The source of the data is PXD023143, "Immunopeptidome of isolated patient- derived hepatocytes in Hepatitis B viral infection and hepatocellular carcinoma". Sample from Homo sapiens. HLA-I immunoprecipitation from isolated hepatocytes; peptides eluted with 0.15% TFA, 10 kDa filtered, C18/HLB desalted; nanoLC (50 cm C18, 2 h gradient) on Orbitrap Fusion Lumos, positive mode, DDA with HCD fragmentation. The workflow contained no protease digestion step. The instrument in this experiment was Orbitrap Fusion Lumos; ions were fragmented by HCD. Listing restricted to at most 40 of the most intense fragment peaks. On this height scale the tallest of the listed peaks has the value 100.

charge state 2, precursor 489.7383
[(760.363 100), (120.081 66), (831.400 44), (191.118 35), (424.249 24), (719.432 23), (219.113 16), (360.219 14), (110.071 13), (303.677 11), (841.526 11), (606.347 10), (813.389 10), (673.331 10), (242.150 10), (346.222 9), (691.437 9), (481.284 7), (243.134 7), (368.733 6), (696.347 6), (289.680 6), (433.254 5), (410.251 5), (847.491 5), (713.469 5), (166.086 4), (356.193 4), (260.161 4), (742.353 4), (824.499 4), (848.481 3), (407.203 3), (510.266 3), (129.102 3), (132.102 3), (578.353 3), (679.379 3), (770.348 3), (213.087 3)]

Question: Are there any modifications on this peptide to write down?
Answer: No modification to report.

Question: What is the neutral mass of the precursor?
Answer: 977.462 Da; that is (m/z − 1.00728) times 2.

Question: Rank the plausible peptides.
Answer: FASYRTSF 0.99

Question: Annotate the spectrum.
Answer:
120.081 → immonium F
166.086 → y1
191.118 → a2
219.113 → b2
407.203 → b7 2+
510.266 → y4
673.331 → y5
742.353 → y6-H2O
760.363 → y6
813.389 → b7
831.400 → y7
Probable second peptide in the scan: HQRALIQL, charge 2, m/z 489.80; its peaks: y1 132.102, y2 260.161, b5 606.347, y6 713.469, b6 719.432, y7 841.526, b7 847.491